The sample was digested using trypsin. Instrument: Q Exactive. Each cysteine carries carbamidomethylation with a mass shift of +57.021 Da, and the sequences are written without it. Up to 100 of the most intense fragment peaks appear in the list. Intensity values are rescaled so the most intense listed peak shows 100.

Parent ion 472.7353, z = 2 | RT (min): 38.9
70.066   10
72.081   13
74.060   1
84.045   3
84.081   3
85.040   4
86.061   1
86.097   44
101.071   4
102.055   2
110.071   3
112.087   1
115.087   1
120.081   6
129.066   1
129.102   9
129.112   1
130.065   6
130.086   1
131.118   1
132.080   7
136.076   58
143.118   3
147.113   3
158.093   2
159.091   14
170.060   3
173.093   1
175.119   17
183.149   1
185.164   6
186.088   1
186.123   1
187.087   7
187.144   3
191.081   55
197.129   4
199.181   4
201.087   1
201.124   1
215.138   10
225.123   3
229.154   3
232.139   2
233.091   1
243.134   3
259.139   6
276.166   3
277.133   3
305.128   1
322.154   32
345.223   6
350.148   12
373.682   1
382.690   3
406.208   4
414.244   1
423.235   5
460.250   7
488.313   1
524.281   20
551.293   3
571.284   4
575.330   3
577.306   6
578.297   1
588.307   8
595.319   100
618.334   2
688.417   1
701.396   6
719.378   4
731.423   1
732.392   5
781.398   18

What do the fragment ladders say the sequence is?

Precursor m/z 472.7353, charge 2+, neutral mass 943.456 Da.

Series: y; read from: C-terminus; start: water plus a proton (19.018):
y1 175.119: +156.101 = R
y2 276.166: +101.047 = T
y3 423.235: +147.069 = F
y4 524.281: +101.046 = T
y5 595.319: +71.038 = A
y6 781.398: +186.079 = W
Step from the final y ion to the whole peptide (MH+): 163.07 = Y

Spectrum assigned to YWATFTR (calc. 943.455 Da).

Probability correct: 99%
Assigned peaks: 595.319 is y5 | 136.076 is immonium Y | 322.154 is a2 | 524.281 is y4 | 781.398 is y6 | 175.119 is y1 | 159.091 is immonium W | 350.148 is b2 | 259.139 is y2-NH3 | 577.306 is y5-H2O | 120.081 is immonium F | 423.235 is y3 | 406.208 is y3-NH3 | 382.690 is y6-NH3^2+ | 276.166 is y2 | 158.093 is y1-NH3 | 74.060 is immonium T | 173.093 is internal AT | 112.087 is immonium R-NH3 | 578.297 is y5-NH3 | 129.112 is immonium R
Likely interfering peptide: ELLQDLGR (2+), giving 232.139 is y2 | 243.134 is b2 | 345.223 is y3 | 460.250 is y4 | 588.307 is y5 | 701.396 is y6